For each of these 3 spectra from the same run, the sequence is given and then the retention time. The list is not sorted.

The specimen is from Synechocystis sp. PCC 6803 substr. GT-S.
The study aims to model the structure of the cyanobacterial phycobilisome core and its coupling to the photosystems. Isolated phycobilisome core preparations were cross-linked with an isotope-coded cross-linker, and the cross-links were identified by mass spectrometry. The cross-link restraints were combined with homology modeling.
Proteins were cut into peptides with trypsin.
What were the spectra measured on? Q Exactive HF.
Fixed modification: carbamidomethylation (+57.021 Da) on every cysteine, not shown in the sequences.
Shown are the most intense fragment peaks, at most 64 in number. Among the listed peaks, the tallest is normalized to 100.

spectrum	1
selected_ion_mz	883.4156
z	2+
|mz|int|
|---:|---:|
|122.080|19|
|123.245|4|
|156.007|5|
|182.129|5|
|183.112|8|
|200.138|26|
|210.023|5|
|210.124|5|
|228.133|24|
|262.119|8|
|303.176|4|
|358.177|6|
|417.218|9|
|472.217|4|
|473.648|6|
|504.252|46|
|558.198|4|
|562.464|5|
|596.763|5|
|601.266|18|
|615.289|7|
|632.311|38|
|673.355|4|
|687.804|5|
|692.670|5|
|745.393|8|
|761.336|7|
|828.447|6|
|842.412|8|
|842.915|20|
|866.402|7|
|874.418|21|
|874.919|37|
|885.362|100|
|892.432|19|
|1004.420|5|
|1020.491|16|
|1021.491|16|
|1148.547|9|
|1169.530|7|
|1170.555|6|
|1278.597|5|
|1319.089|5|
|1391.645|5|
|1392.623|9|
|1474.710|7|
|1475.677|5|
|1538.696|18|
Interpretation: QVFNEQQM[Oxidation]IQSNRQ (secure)
Interpreted peaks: 504.252 -> y4; 632.311 -> y5; 874.919 -> precursor-NH3²⁺; 200.138 -> a2; 228.133 -> b2; 874.418 -> b7; 892.432 -> y7; 1538.696 -> y12; 601.266 -> b5-NH3; 1021.491 -> y8 iso1; 1020.491 -> y8; 1148.547 -> y9; 417.218 -> y3; 262.119 -> int. FN; 745.393 -> y6; 761.336 -> y12-NH3²⁺; 1474.710 -> y12-CH4SO; 615.289 -> y5-NH3; 358.177 -> b3-NH3; 1391.645 -> y11; 210.124 -> b2-H2O; 1004.420 -> b8-NH3; 687.804 -> y11-NH3²⁺; 472.217 -> b4-NH3; 303.176 -> y2
Elution time: 33.1 minutes

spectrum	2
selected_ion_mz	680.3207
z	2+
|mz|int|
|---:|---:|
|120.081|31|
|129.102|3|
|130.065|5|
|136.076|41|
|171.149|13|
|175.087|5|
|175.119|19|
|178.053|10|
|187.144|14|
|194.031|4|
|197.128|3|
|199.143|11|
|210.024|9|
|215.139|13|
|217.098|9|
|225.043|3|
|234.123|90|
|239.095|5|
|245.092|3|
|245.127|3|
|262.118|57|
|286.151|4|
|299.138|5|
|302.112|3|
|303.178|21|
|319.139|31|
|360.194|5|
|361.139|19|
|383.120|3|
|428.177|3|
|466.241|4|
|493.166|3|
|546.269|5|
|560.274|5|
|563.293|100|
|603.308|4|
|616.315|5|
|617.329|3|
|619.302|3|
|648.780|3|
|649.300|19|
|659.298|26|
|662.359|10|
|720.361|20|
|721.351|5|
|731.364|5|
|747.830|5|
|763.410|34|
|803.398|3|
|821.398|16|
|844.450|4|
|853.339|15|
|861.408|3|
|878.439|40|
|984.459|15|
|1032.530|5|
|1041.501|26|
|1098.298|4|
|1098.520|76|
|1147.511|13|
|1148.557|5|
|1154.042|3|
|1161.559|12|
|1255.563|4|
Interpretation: NFGYDTVPYQR (secure)
Interpreted peaks: 563.293 -> y4; 234.123 -> a2; 1098.520 -> y9; 262.118 -> b2; 136.076 -> Y immonium; 878.439 -> y7; 763.410 -> y6; 120.081 -> F immonium; 319.139 -> b3; 1041.501 -> y8; 303.178 -> y2; 175.119 -> y1; 662.359 -> y5; 546.269 -> y4-NH3; 360.194 -> int. VPY; 286.151 -> y2-NH3; 466.241 -> y3; 197.128 -> int. VP; 245.092 -> b2-NH3; 861.408 -> y7-NH3; 302.112 -> b3-NH3
Elution time: 45.5 minutes

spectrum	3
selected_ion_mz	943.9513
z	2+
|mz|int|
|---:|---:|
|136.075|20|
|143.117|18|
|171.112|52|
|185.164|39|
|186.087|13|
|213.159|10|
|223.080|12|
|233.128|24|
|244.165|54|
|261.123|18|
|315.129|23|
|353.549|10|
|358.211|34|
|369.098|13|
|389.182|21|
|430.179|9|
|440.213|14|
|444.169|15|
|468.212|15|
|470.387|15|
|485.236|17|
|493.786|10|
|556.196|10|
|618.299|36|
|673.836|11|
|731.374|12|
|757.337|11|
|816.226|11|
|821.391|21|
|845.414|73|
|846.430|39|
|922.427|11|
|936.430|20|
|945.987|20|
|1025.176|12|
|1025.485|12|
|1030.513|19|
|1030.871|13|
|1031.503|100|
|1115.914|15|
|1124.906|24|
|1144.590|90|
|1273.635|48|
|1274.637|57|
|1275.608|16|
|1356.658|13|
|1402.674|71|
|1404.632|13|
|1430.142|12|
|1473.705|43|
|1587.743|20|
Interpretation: VAENAEELWNLMQ[Deamidated]NPK (probable) or VAENAEELWNLMQN[Deamidated]PK (outside chance)
The peaks do not settle the modification site.
Interpreted peaks, assuming the first: 1031.503 -> y8; 1144.590 -> y9; 845.414 -> y7; 1402.674 -> y11; 1274.637 -> y10 iso1; 244.165 -> y2; 171.112 -> b2; 1273.635 -> y10; 1473.705 -> y12; 618.299 -> y5; 358.211 -> y3; 315.129 -> int. AEN; 1587.743 -> y13; 143.117 -> a2; 485.236 -> b5; 468.212 -> b5-NH3; 186.087 -> int. NA; 731.374 -> y6
Elution time: 70.4 minutes